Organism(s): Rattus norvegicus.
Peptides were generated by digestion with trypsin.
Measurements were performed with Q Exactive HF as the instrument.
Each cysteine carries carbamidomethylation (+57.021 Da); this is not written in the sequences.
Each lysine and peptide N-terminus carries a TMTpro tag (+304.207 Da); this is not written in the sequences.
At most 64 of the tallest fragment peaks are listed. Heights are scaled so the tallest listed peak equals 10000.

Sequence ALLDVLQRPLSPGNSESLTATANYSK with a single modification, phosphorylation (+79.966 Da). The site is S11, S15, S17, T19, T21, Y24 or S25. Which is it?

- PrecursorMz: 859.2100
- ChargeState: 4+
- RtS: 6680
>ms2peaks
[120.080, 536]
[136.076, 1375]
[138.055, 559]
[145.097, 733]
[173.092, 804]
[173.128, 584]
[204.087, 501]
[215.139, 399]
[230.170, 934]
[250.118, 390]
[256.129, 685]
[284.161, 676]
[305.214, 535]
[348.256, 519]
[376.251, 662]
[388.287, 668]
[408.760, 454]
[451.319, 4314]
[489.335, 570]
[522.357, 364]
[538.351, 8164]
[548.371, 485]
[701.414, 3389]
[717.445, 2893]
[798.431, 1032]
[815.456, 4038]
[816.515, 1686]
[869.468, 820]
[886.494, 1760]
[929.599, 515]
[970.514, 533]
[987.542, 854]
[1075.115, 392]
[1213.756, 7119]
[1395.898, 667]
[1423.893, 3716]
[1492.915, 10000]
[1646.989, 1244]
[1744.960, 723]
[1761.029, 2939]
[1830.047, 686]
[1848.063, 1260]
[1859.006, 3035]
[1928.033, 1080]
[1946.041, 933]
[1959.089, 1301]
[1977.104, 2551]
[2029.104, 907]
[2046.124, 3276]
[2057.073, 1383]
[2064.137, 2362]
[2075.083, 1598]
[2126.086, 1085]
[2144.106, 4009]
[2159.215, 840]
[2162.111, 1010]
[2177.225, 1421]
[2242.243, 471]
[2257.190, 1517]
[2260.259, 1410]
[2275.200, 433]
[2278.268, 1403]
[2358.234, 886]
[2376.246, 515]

The ion evidence from b13 at 1744.960 and b14 at 1859.006 matches a modified S11 and not a modification on S15. The observation of b14 at 1859.006, b15 at 1946.041 and b16 at 2075.083 is consistent with S11 and inconsistent with S17. S11 accounts for b14 at 1859.006, b16 at 2075.083 and b17 at 2162.111, which T19 cannot do. So it is S11: ALLDVLQRPLS(ph)PGNSESLTATANYSK.

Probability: 99%
Peak labels: 451.319 y1; 538.351 y2; 701.414 y3; 815.456 y4; 886.494 y5; 987.542 y6; 376.251 b1; 489.335 b2; 717.445 b4; 816.515 b5; 929.599 b6; 1213.756 b8; 1423.893 b10; 1744.960 b13; 1859.006 b14; 1946.041 b15; 2075.083 b16; 2162.111 b17; 2275.200 b18; 2376.246 b19; 798.431 y4-17; 869.468 y5-17; 970.514 y6-17; 1492.915 b11-98; 1646.989 b13-98; 1761.029 b14-98; 1848.063 b15-98; 1928.033 b15-18; 1977.104 b16-98; 2057.073 b16-18; 2064.137 b17-98; 2144.106 b17-18; 2177.225 b18-98; 2257.190 b18-18; 2278.268 b19-98; 2358.234 b19-18; 348.256 a1; 1395.898 a10; 145.097 internal-TA-28; 173.092 internal-TA; 215.139 internal-LT; 136.076 imm Y; 305.214 cleaved tag